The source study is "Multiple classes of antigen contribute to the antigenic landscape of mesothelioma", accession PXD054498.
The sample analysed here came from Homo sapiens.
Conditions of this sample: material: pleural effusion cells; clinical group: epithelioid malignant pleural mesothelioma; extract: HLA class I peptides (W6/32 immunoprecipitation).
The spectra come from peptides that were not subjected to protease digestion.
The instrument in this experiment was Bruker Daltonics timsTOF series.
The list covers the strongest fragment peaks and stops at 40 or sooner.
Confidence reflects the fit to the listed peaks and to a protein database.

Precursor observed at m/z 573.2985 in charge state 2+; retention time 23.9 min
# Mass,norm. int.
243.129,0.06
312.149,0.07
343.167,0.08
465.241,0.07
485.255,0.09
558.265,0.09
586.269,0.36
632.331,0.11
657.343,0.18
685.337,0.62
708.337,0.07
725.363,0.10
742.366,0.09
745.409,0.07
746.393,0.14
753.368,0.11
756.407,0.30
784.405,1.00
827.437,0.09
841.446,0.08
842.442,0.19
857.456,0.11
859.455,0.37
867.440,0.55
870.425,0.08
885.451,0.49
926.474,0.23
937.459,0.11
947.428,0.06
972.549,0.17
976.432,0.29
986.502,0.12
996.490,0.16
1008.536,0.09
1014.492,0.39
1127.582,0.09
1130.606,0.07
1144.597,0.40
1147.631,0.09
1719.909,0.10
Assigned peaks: 243.13 y2-H2O; 586.27 b4; 657.34 a5; 685.34 b5; 756.41 a6; 784.41 b6; 857.46 a7; 867.44 b7-H2O; 885.45 b7; 986.50 a8; 996.49 b8-H2O; 1008.54 y8; 1014.49 b8
Possible sequences:
- HRYEVVTEL | confident
Elemental formula: C51H80N14O16
Mass error: -4.6 ppm
Explained intensity: 56%
Backbone bonds with an ion: 6 of 8
Source protein: Phospholipase DDHD1 (DDHD1, Q8NEL9)
Protein positions: 155-163
Species: Homo sapiens
Precursor neutral mass: 1144.582 Da